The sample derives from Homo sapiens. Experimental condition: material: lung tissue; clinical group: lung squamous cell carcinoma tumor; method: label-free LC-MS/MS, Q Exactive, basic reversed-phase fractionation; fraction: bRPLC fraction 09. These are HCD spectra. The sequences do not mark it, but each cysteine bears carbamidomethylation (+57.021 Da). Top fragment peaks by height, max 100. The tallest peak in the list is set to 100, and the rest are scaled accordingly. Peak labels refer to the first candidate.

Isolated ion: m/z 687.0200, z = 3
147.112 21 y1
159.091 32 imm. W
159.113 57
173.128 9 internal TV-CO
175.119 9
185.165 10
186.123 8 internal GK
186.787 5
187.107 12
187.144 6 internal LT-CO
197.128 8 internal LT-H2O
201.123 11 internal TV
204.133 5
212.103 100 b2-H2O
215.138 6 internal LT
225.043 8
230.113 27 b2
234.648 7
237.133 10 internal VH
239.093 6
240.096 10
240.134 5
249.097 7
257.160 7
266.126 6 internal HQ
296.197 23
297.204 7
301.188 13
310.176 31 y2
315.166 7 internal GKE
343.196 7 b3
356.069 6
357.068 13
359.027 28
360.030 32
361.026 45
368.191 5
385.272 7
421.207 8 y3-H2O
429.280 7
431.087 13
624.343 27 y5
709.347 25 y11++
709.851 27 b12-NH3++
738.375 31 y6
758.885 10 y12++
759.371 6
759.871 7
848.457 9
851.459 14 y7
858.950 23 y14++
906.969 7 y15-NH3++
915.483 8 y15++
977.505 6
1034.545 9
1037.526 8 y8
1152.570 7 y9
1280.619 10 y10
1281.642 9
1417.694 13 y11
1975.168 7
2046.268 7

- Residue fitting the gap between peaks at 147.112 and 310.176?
  The spacing comes out at 163.064. That corresponds to tyrosine (Y), residue mass 163.063.

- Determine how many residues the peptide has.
  It contains 17 residues.

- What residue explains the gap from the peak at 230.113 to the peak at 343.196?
  Spacing 113.083 -> leucine or isoleucine (L/I), residue mass 113.084.

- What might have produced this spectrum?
  (carb)-SVLTVVHQDWLNGKEYK
Confidence: fairly confident, 90%
Close rivals: none

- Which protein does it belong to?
  Immunoglobulin heavy constant gamma 2 (IGHG2, P01859), residues 183 to 199.